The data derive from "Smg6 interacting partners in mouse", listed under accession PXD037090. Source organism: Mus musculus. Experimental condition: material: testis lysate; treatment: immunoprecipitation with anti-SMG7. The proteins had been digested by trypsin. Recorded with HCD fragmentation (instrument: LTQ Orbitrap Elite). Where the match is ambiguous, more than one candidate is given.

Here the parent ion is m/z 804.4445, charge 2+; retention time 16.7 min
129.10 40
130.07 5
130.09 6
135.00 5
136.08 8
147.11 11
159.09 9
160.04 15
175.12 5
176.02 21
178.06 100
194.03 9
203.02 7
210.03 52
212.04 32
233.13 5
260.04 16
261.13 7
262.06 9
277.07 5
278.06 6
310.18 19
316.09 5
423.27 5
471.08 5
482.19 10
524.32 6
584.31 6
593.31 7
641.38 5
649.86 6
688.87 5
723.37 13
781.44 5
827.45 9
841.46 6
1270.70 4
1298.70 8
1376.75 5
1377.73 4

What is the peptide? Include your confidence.
LKRQDADAWTLYK
Confidence in the match: 90%

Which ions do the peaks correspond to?
- y1-H2O+, 129.10
- y1-NH3+, 130.09
- Y immonium, 136.08
- y1+, 147.11
- W immonium, 159.09
- y2+, 310.18
- y3+, 423.27
- y4+, 524.32
- b10-H2O++, 584.31
- b10++, 593.31
- b5+, 641.38
- b11++, 649.86
- y6+, 781.44
- b7+, 827.45
- a11+, 1270.70
- b11+, 1298.70

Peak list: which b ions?
b5, b7, b10 and b11.